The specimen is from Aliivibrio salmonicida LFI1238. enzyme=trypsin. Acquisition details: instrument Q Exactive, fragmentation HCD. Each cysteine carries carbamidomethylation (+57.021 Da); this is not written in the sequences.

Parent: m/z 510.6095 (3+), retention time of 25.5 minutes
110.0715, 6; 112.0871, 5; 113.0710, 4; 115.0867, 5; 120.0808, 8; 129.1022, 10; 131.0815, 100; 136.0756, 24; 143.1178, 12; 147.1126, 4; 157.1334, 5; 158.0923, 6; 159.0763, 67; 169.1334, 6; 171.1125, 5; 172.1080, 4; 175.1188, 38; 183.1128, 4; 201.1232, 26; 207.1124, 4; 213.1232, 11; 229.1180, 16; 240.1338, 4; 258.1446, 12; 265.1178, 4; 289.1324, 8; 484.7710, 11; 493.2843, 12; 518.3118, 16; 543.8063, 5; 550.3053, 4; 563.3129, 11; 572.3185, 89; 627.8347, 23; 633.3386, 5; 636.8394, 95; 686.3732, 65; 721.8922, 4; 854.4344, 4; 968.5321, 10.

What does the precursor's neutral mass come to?
From (m/z − 1.00728) × 3 we get 1528.807 Da.

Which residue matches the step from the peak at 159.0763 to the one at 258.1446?
Taking the difference yields 99.0683, in agreement with valine (V), residue mass 99.0684.

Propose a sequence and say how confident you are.
SAVEGTPVRDLVMR - very high

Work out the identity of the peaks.
112.09 immonium R-NH3
131.08 a2
143.12 AV-CO internal
158.09 y1-NH3
159.08 b2
171.11 AV internal
175.12 y1
201.12 VE-CO internal
229.12 VE internal
240.13 b3-H2O
258.14 b3
289.13 y2-NH3
484.77 y8-NH3^2
493.28 y8^2
518.31 y4
543.81 y9^2
563.31 y10-H2O^2
572.32 y10^2
627.83 y11-H2O^2
633.34 y5
636.84 y11^2
686.37 y12^2
721.89 y13^2
968.53 y8-NH3